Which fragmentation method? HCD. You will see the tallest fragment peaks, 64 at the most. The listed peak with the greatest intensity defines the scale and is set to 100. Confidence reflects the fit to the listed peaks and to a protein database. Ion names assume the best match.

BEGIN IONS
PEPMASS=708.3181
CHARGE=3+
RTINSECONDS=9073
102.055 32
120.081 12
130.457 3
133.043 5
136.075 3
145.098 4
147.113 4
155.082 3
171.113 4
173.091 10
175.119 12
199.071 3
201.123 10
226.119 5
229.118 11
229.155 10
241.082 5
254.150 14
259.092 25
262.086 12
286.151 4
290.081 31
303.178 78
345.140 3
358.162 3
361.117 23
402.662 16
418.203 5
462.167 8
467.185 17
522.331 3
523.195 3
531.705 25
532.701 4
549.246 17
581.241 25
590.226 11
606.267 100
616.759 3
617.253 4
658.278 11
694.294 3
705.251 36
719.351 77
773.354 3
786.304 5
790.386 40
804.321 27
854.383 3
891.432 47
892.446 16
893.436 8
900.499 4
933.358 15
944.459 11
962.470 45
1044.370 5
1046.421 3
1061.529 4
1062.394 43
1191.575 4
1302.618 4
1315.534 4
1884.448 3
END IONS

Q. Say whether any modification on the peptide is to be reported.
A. Yes, carbamidomethylation on C1.

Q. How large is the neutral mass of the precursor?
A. 2121.932 Da, i.e. (m/z − 1.00728) × 3.

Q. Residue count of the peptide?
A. Residues: 20.

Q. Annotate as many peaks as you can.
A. 175.119 (y1), 303.178 (y2), 418.203 (y3), 549.246 (y4), 606.267 (y5), 719.351 (y6), 790.386 (y7), 891.432 (y8), 962.470 (y9), 1061.529 (y10), 290.081 (b2), 361.117 (b3), 462.167 (b4), 590.226 (b6), 705.251 (b7), 804.321 (b8), 933.358 (b9), 1062.394 (b10), 286.151 (y2-NH3), 773.354 (y7-NH3), 944.459 (y9-H2O), 786.304 (b8-H2O), 1315.534 (b13-H2O), 133.043 (a1), 262.086 (a2), 145.098 (internal AT-CO), 155.082 (internal AT-H2O), 171.113 (internal VA), 173.091 (internal AT), 201.123 (internal VE-CO), 229.118 (internal VE), 241.082 (internal EE-H2O), 259.092 (internal EE), 345.140 (internal TGAD), 358.162 (internal VEE), 102.055 (Imm-E)

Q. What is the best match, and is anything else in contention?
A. C(+57.02)EATGADVEEVATAIGMDQR
Confidence: high
Not ruled out: none close

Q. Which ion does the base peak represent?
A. m/z 606.267 represents y5, namely the last 5 residues (GMDQR), charge 1+.

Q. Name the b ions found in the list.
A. b2, b3, b4, b6, b7, b8, b9 and b10.

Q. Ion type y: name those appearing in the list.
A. y1, y2, y3, y4, y5, y6, y7, y8, y9 and y10.

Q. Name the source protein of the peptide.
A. UDP-glucose 6-dehydrogenase (UGDH, O60701), residues 241 to 260.